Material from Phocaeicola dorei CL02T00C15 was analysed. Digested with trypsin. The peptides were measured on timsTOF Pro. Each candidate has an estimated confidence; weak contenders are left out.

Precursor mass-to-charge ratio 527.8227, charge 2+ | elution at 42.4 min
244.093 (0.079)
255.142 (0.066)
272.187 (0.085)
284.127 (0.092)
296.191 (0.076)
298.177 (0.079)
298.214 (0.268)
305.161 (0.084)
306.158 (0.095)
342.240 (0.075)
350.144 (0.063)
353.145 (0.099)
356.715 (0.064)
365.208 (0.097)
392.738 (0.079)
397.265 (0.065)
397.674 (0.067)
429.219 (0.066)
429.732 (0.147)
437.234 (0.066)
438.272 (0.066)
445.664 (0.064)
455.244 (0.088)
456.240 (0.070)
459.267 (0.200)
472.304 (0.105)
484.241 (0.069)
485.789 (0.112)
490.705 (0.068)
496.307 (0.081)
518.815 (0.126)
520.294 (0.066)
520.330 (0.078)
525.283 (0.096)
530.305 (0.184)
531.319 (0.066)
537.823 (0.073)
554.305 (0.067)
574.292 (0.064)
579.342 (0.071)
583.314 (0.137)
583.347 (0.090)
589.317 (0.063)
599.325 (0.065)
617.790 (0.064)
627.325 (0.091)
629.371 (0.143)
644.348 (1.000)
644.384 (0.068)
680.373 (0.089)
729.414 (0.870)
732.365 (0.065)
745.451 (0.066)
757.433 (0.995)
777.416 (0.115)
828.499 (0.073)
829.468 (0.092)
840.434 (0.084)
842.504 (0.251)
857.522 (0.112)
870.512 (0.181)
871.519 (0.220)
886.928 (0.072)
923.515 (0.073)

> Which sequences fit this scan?
ALIINALGNR
How sure: confident
Not ruled out: none

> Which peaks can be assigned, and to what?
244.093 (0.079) [?]
255.142 (0.066) [?]
272.187 (0.085) [?]
284.127 (0.092) [?]
296.191 (0.076) [?]
298.177 (0.079) [?]
298.214 (0.268) [b3]
305.161 (0.084) [?]
306.158 (0.095) [?]
342.240 (0.075) [?]
350.144 (0.063) [?]
353.145 (0.099) [?]
356.715 (0.064) [?]
365.208 (0.097) [?]
392.738 (0.079) [?]
397.265 (0.065) [?]
397.674 (0.067) [?]
429.219 (0.066) [?]
429.732 (0.147) [?]
437.234 (0.066) [?]
438.272 (0.066) [?]
445.664 (0.064) [?]
455.244 (0.088) [?]
456.240 (0.070) [?]
459.267 (0.200) [y4]
472.304 (0.105) [?]
484.241 (0.069) [?]
485.789 (0.112) [?]
490.705 (0.068) [?]
496.307 (0.081) [?]
518.815 (0.126) [p-H2O^2]
520.294 (0.066) [?]
520.330 (0.078) [?]
525.283 (0.096) [?]
530.305 (0.184) [y5]
531.319 (0.066) [?]
537.823 (0.073) [?]
554.305 (0.067) [?]
574.292 (0.064) [?]
579.342 (0.071) [?]
583.314 (0.137) [?]
583.347 (0.090) [?]
589.317 (0.063) [?]
599.325 (0.065) [?]
617.790 (0.064) [?]
627.325 (0.091) [y6-NH3]
629.371 (0.143) [?]
644.348 (1.000) [y6]
644.384 (0.068) [?]
680.373 (0.089) [?]
729.414 (0.870) [?]
732.365 (0.065) [?]
745.451 (0.066) [?]
757.433 (0.995) [y7]
777.416 (0.115) [?]
828.499 (0.073) [?]
829.468 (0.092) [?]
840.434 (0.084) [?]
842.504 (0.251) [?]
857.522 (0.112) [?]
870.512 (0.181) [y8]
871.519 (0.220) [?]
886.928 (0.072) [?]
923.515 (0.073) [?]

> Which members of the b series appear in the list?
b3.